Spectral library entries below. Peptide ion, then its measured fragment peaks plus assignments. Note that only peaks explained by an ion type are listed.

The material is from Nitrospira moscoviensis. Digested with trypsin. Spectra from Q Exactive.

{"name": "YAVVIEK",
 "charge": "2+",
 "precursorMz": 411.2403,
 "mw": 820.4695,
 "peakList": {"136.075": [999, "Imm-Y"], "207.112": [340, "a2"], "72.081": [312, "Imm-V"], "86.097": [292, "Imm-L/I"], "147.112": [176, "y1"], "235.106": [170, "b2"], "129.102": [154, "y1-H2O"], "84.081": [153, "Imm-K-NH3"], "389.237": [122, "y3"], "258.143": [114, "y2-H2O"], "130.085": [102, "y1-NH3"], "276.153": [97, "y2"], "587.369": [85, "y5"], "199.143": [81, "int VV"], "102.055": [79, "Imm-E"], "270.180": [74, "int AVV"], "171.148": [54, "int VV-CO"], "488.301": [52, "y4"], "171.111": [50, "int AV"], "143.117": [42, "int AV-CO"], "84.045": [41, "Imm-E-H2O"], "658.408": [37, "y6"], "213.159": [35, "int VI"], "185.164": [29, "int VI-CO"], "243.133": [25, "int IE"]}}
How sure: 99%

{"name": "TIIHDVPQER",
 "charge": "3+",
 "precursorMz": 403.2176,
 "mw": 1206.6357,
 "peakList": {"187.143": [999, "a2"], "529.270": [577, "y4"], "110.071": [568, "Imm-H"], "86.097": [537, "Imm-L/I"], "175.118": [459, "y1"], "251.149": [349, "int IH"], "366.176": [348, "int IHD"], "253.092": [333, "int HD"], "743.361": [307, "y6"], "440.714": [273, "y7²⁺"], "628.339": [242, "y5"], "101.071": [204, "Imm-Q"], "265.139": [193, "y4²⁺"], "432.218": [180, "y3"], "84.045": [147, "Imm-E-H2O"], "215.138": [139, "b2"], "223.154": [125, "int IH-CO"], "226.117": [114, "int PQ"], "158.092": [108, "y1-NH3"], "580.302": [106, "b5"], "304.161": [103, "y2"], "415.192": [98, "y3-NH3"], "512.242": [63, "y4-NH3"], "352.160": [59, "int HDV"], "256.625": [58, "y4-NH3²⁺"], "479.261": [57, "int IIHD"], "112.087": [55, "Imm-R-NH3"]}}
How sure: 99%

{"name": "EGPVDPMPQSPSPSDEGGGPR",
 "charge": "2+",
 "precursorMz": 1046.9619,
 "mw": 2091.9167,
 "peakList": {"1367.611": [999, "y14"], "1055.468": [485, "y11"], "1595.705": [415, "y16"], "1142.499": [320, "y12"], "684.310": [311, "y14²⁺"], "312.154": [297, "int PVD"], "572.276": [295, "y6"], "480.207": [225, "b5-H2O"], "726.309": [198, "b7"], "313.150": [180, "int PQS"], "226.117": [177, "int PQ"], "365.181": [162, "b4-H2O"], "169.132": [160, "int PV-CO"], "871.386": [142, "y9"], "577.260": [137, "b6-H2O"], "443.233": [132, "y5"], "266.112": [129, "b3-H2O"], "498.219": [86, "b5"], "958.421": [82, "y10"], "229.099": [76, "int PM"], "369.175": [64, "int GPVD"], "201.104": [63, "int PM-CO"], "675.800": [59, "y14-NH3²⁺"], "355.196": [57, "a4"], "1498.646": [54, "y15"], "675.305": [47, "y14-H2O²⁺"], "1270.558": [45, "y13"], "284.123": [43, "b3"], "1350.585": [42, "y14-NH3"], "798.354": [41, "y16²⁺"], "454.208": [37, "int PMPQ"], "254.151": [37, "int GPV"], "197.127": [36, "int PV"], "595.272": [35, "b6"], "344.126": [34, "int DPM"], "749.828": [33, "y15²⁺"], "272.170": [29, "y2"], "1349.604": [29, "y14-H2O"], "1253.532": [28, "y13-NH3"], "155.081": [28, "int GP"], "383.190": [27, "b4"], "185.090": [27, "int SP"], "708.297": [26, "b7-H2O"], "855.866": [25, "y17²⁺"], "1578.677": [25, "y16-NH3"], "540.248": [24, "int PVDPM"]}}
How sure: 99%

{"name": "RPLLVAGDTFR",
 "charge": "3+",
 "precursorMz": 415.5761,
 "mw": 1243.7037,
 "peakList": {"86.097": [999, "Imm-L/I"], "120.081": [456, "Imm-F"], "175.119": [393, "y1"], "480.330": [326, "b4"], "595.284": [172, "y5"], "452.335": [156, "a4"], "666.325": [153, "y6"], "423.236": [152, "y3"], "367.246": [135, "b3"], "551.407": [96, "a5"], "579.399": [82, "b5"], "158.093": [65, "y1-NH3"], "157.109": [57, "y1-H2O"], "538.262": [57, "y4"], "112.087": [54, "Imm-R-NH3"]}}
How sure: 99%

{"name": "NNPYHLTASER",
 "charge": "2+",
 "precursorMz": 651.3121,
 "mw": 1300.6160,
 "peakList": {"175.118": [999, "y1"], "813.414": [440, "y7"], "676.354": [354, "y6"], "229.093": [312, "b2"], "110.071": [285, "Imm-H"], "563.273": [250, "y5"], "1073.520": [221, "y9"], "407.211": [200, "y7²⁺"], "537.269": [183, "y9²⁺"], "212.066": [133, "b2-NH3"], "301.127": [110, "int YH"], "642.794": [108, "precursor-NH3²⁺"], "251.150": [99, "int HL"]}}
How sure: 99%

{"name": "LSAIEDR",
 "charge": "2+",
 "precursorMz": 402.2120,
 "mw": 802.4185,
 "peakList": {"86.097": [999, "Imm-L/I"], "175.118": [271, "y1"], "173.128": [158, "a2"], "603.307": [137, "y5"], "690.339": [125, "y6"], "290.144": [91, "y2"], "201.122": [88, "b2"], "419.186": [83, "y3"], "183.112": [83, "b2-H2O"], "532.270": [79, "y4"], "84.045": [59, "Imm-E-H2O"], "254.149": [48, "b3-H2O"], "158.092": [44, "y1-NH3"], "102.055": [43, "Imm-E"], "60.045": [41, "Imm-S"], "112.087": [30, "Imm-R-NH3"], "273.117": [21, "y2-NH3"]}}
How sure: 90%